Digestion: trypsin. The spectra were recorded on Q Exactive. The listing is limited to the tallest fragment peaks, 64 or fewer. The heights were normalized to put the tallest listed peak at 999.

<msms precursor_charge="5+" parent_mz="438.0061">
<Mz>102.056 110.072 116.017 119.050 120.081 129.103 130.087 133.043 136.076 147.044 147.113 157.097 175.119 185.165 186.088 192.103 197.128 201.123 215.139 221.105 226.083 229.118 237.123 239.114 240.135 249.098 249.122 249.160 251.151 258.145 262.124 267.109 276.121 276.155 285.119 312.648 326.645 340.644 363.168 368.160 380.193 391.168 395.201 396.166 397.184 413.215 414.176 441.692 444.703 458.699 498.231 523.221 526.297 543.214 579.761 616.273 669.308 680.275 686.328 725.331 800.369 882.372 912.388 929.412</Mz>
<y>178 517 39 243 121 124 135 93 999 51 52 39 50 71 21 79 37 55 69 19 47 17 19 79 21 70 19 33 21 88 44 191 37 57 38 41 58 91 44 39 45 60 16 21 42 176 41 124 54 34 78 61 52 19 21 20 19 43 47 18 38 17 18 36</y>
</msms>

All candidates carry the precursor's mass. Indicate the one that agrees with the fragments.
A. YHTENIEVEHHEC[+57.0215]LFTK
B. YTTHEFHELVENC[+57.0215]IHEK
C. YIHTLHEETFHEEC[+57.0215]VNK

Option B: YTTHEFHELVENC[+57.0215]IHEK. The b and y ions that match come to 1 for A, 10 for B and 1 for C.

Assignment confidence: near certain, 99%
Fragment matches: 102.056 [imm. E], 110.072 [imm. H], 120.081 [imm. F], 129.103 [y(1)-H2O], 130.087 [y(1)-NH3], 133.043 [imm. C(cam)], 136.076 [imm. Y], 147.113 [y(1)], 201.123 [int VE-CO], 221.105 [int TH-H2O], 229.118 [int VE], 237.123 [a(2)], 239.114 [int TH], 249.098 [int HE-H2O], 251.151 [int IH], 258.145 [y(2)-H2O], 267.109 [int HE], 276.155 [y(2)], 380.193 [int HEL], 395.201 [y(3)-H2O], 396.166 [int HEF-H2O], 413.215 [y(3)], 414.176 [int HEF], 458.699 [b(7)++], 523.221 [b(8)++], 526.297 [y(4)], 579.761 [b(9)++], 686.328 [y(5)], 800.369 [y(6)], 912.388 [y(7)-NH3], 929.412 [y(7)]